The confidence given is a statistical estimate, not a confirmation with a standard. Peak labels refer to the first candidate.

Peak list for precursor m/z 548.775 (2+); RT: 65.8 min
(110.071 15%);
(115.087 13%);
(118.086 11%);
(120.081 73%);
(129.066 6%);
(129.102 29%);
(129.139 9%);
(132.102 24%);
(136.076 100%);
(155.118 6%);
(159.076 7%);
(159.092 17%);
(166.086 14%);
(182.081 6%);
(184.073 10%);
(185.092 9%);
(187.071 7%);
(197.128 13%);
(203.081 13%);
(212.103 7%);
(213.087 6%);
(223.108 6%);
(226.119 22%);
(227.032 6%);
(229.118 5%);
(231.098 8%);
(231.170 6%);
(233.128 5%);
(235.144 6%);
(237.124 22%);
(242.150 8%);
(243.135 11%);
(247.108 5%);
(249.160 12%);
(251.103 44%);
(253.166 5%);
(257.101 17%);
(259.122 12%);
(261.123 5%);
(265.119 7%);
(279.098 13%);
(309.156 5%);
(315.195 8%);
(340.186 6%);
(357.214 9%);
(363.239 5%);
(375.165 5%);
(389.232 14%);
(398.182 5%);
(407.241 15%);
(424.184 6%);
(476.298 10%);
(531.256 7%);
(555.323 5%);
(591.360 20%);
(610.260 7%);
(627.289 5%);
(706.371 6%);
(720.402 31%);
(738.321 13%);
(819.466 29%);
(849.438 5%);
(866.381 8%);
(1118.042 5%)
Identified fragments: 118.086 y1 +V, 231.170 y2 +L, 213.087 b2 +DP, 424.184 b4 +PN, 610.260 b5 +W, 738.321 b6 +Q, 866.381 b7 +Q, 185.092 a2, 159.092 Imm-W
Top candidate: DPPNWQQLV - 90%
Modified residues: none
Chemical formula: C50H73N13O15
Bonds covered: 6 of 8
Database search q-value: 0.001
Measured neutral mass: 1095.535 Da
Order not shown by the fragments: D1-P2, P3-N4

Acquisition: Species: Homo sapiens. Experimental condition: material: lung tumor tissue; clinical group: non-small cell lung carcinoma; extract: MHC class I immunoprecipitation (W6/32), eluted peptides. Proteolytic digestion was not part of the sample preparation. MS used: orbitrap.